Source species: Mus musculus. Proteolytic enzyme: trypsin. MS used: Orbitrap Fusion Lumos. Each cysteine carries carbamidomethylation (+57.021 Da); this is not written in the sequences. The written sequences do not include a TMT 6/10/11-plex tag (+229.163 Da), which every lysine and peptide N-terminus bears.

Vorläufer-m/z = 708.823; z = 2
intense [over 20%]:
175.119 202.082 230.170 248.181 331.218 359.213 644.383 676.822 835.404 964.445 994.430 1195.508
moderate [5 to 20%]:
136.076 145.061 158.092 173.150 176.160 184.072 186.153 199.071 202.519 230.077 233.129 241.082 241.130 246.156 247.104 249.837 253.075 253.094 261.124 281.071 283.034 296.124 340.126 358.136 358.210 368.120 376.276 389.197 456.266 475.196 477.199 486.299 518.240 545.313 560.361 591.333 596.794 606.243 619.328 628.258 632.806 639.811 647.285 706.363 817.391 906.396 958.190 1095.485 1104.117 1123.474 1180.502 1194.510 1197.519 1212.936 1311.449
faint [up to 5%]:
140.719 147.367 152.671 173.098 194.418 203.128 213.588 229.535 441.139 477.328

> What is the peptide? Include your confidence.
EPYSEEMM[Oxidation]R
Chance of being right: 0.85
Next best: EPYSEEM[Oxidation]MR (0.15)

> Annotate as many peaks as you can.
136.076 -> imm(Y), 158.092 -> y1-NH3, 175.119 -> y1, 230.170 -> tag ion, 331.218 -> a1, 359.213 -> b1, 389.197 -> y3-CH4SO, 456.266 -> b2, 477.199 -> internal-PYSE, 518.240 -> y4-CH4SO, 591.333 -> a3, 606.243 -> internal-PYSEE, 619.328 -> b3, 647.285 -> y5-CH4SO, 676.822 -> precursor-CH4SO++, 706.363 -> b4, 817.391 -> b5-H2O, 835.404 -> b5, 964.445 -> b6, 994.430 -> y8-CH4SO, 1095.485 -> b7

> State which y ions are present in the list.
y1.

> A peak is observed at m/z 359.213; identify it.
The ion at m/z 359.213 is b1, corresponding to the first residue (E), charge 1+.

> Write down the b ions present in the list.
b1, b2, b3, b4, b5, b6 and b7.